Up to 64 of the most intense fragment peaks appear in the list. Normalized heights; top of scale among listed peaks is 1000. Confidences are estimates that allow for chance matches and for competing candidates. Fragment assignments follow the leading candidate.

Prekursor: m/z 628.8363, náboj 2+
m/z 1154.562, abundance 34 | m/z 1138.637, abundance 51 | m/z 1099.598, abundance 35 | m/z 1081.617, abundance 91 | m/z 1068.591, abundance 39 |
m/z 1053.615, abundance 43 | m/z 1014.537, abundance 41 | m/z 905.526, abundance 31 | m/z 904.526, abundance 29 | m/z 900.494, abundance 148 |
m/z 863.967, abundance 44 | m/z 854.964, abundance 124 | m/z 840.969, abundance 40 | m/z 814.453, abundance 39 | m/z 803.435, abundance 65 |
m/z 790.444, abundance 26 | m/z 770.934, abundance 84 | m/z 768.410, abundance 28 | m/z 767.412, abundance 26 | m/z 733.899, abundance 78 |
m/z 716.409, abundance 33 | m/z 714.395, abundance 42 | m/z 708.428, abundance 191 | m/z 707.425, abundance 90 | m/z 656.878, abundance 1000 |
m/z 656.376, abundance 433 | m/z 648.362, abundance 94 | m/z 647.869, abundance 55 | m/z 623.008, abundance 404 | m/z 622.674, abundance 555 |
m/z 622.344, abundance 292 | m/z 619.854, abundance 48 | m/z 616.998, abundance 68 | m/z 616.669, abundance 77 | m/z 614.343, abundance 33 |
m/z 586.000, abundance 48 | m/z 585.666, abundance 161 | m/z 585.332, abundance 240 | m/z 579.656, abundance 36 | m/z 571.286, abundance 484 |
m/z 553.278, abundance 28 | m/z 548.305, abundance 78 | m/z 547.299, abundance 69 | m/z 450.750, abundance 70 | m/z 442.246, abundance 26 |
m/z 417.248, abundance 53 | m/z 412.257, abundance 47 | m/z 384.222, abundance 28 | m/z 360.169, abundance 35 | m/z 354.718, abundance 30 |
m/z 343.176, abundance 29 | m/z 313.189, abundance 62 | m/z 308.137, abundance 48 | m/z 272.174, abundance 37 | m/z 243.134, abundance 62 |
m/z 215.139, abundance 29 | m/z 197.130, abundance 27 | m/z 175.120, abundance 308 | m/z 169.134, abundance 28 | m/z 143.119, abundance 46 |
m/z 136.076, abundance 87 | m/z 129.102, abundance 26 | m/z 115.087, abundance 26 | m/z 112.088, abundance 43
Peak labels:
  175.120 y1
  716.409 y8
  803.435 y9
  900.494 y10
  450.750 y10²⁺
  1014.537 y11
  243.134 b2
  215.139 a2
  112.088 R-NH3 immonium
Potential peptides:
#1 IENPSGTAGVVGR (0.90)
Modifications: none; Theoretical neutral mass: 1255.6521 Da; Error: +4.8 ppm; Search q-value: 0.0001; Protein: Hdr-like menaquinol oxidoreductase cytochrome b-like subunit (DEACI_0672, A0A8S0VVR9); Measured neutral mass: 1255.658 Da; Order not fixed by the main ion series: I1-E2, G6-G12

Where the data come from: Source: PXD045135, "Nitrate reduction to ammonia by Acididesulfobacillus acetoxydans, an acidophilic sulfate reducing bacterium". The sample derives from Acididesulfobacillus acetoxydans. Experimental condition: strain: DSM 29876; material: cells; medium: anoxic basal medium with glycerol and yeast extract; time: mid-exponential phase; treatment: sulfate as electron acceptor (20 mM sulfate). Digested with trypsin. The instrument was Orbitrap Exploris 480, and the fragmentation method was HCD.